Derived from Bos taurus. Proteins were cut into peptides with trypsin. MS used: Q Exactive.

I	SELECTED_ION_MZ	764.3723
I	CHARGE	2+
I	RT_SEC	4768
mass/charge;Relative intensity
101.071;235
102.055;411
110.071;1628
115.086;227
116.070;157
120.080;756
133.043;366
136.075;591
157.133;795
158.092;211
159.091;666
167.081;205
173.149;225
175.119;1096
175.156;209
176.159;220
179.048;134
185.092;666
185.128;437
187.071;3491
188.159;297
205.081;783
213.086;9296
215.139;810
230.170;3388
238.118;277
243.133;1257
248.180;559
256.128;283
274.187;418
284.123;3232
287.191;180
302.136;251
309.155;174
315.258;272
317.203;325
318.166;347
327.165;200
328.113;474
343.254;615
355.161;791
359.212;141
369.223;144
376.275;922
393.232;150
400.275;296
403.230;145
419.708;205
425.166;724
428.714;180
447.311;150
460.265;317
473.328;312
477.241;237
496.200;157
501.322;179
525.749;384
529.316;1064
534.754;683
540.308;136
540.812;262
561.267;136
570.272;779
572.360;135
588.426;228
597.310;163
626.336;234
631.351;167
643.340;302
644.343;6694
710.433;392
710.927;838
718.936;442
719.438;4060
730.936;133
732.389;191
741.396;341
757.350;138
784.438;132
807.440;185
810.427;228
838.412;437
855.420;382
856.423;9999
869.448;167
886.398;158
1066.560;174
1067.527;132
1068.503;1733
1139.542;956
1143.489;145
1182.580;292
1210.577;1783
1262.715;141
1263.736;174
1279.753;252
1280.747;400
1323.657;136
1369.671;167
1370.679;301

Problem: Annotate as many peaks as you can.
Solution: y2+ = 205.08, y3+ = 318.17, b1+ = 343.25, b2+ = 400.28, b3+ = 529.32, b4+ = 644.34, b5+ = 741.40, b6+ = 856.42, b8+ = 1068.50, b9+ = 1139.54, b10+ = 1210.58, b11+ = 1323.66, y2-H2O+ = 187.07, b4-H2O+ = 626.34, b6-H2O+ = 838.41, a1+ = 315.26, a3+ = 501.32, a10+ = 1182.58, int(PDA) = 284.12, int(DPD) = 328.11, int(PDAA) = 355.16, int(DPDP) = 425.17, int(PDPDA) = 496.20, E immonium = 102.06, tag ion = 230.17

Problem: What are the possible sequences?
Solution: [+229.1629]-LGEDPDPDAAIEG
Match probability: 99%

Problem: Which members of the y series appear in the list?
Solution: y2 and y3.

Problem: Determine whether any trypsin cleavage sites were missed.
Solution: Missed sites: 0.

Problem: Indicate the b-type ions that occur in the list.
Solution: b1, b2, b3, b4, b5, b6, b8, b9, b10 and b11.

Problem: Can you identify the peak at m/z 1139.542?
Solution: The ion at m/z 1139.542 is b9+, corresponding to the first 9 residues (LGEDPDPDA), charge 1+.